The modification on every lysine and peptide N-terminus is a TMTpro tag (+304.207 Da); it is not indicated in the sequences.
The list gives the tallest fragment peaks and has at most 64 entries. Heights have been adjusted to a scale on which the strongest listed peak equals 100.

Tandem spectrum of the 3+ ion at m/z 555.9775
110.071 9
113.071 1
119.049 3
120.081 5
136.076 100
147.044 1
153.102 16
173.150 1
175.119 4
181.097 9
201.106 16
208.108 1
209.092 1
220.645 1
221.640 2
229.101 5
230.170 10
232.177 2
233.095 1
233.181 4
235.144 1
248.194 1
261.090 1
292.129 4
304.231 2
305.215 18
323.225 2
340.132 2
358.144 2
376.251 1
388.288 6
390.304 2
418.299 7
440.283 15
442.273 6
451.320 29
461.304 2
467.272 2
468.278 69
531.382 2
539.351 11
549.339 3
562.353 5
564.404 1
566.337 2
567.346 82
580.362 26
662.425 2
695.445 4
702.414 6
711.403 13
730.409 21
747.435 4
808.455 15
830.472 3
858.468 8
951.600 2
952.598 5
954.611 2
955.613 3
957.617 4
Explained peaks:
y1 +K: 451.320
y2 +E: 580.362
y3 +M: 711.403
y4 +P: 808.455
b1 +Y: 468.278
b2 +V: 567.346
b3 +Y: 730.409
b4 +Q: 858.468
y2-H2O: 562.353
b2-H2O: 549.339
a1: 440.283
a2: 539.351
a3: 702.414
a4: 830.472
internal PM-CO: 201.106
internal PM: 229.101
internal ME-CO: 233.095
internal ME: 261.090
internal YQ: 292.129
internal PME-H2O: 340.132
internal PME: 358.144
imm Y: 136.076
cleaved tag: 305.215
Candidate peptides:
- YVYQPMEK | 99%
Theoretical neutral mass: 1664.9093 Da | Mass error: +0.8 ppm | Share of listed intensity explained: 77% | Bonds covered: 7 of 7 | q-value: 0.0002 | From protein: Coatomer subunit delta (ARCN1, P48444) | Residues: 56-63 | Stretches of unproven order: none

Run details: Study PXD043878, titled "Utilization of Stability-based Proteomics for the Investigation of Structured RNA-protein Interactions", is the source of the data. Source species: Homo sapiens. Conditions of this sample: strain: LNCaP; material: nuclear lysate. Proteins were cut into peptides with trypsin. Instrument used: Orbitrap Exploris 480. Fragmentation used: HCD.